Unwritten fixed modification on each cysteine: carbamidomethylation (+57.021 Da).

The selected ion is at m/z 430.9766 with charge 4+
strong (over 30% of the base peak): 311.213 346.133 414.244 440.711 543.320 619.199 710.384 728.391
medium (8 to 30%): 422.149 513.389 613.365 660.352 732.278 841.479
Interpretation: IRLETDIPDMFDKK
Confidence: tentative, 60%
Measured neutral mass: 1719.877 Da
Annotated peaks: y7 2+ 440.711, b5 613.365, b6-H2O 710.384, b6 728.391, b7 841.479

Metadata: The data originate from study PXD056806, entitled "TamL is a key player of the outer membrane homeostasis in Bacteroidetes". The sample material stems from Flavobacterium johnsoniae. Conditions of this sample: medium: CYE medium. Peptides were produced with trypsin as the protease. The measurements were made on timsTOF Pro.